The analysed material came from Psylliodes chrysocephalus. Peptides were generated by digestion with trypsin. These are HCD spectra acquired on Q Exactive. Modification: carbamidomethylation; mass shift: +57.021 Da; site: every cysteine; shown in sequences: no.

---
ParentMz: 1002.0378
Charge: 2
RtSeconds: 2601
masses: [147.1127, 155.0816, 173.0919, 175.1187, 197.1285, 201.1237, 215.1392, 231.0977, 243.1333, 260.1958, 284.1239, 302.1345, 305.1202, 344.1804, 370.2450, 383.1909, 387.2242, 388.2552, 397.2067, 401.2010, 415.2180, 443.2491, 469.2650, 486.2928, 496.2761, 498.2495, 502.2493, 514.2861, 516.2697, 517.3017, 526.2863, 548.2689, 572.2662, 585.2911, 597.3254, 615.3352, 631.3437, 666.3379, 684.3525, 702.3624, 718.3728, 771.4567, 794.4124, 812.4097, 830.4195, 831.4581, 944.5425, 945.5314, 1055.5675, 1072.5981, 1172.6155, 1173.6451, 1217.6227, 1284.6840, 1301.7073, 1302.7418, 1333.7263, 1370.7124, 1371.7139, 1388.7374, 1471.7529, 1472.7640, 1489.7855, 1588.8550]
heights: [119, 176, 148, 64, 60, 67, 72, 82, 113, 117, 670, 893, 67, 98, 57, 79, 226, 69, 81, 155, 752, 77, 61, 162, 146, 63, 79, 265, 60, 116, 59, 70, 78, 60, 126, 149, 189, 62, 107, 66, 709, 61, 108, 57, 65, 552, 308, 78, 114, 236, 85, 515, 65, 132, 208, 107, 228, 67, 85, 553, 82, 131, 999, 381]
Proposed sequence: ATEIVTSQTQILSNEQIK, probability 0.99
Elemental formula: C85H147N23O32
Precursor mass error: +1.4 ppm
Matched intensity: 85%
Bonds covered: 16 of 17
Neutral mass: 2002.061 Da
Peak identities: 1489.7855 -> y13, 302.1345 -> b3, 415.2180 -> b4, 718.3728 -> y6, 284.1239 -> b3-H2O, 1388.7374 -> y12, 831.4581 -> y7, 1173.6451 -> y10, 1588.8550 -> y14, 944.5425 -> y8, 514.2861 -> b5, 1072.5981 -> y9, 387.2242 -> a4, 1301.7073 -> y11, 631.3437 -> y5, 155.0816 -> b2-H2O, 486.2928 -> a5, 615.3352 -> b6, 173.0919 -> b2, 496.2761 -> b5-H2O, 1284.6840 -> y11-NH3, 1472.7640 -> y13-NH3, 597.3254 -> b6-H2O, 147.1127 -> y1, 260.1958 -> y2, 517.3017 -> y4, 1055.5675 -> y9-NH3, 243.1333 -> internal-EI, 684.3525 -> b7-H2O, 344.1804 -> internal-TEI, 1172.6155 -> b11, 1371.7139 -> y12-NH3, 231.0977 -> internal-TE, 397.2067 -> b4-H2O, 443.2491 -> internal-TEIV, 215.1392 -> internal-EI-CO, 388.2552 -> y3, 201.1237 -> internal-VT, 702.3624 -> b7, 830.4195 -> b8, 812.4097 -> b8-H2O, 370.2450 -> y3-H2O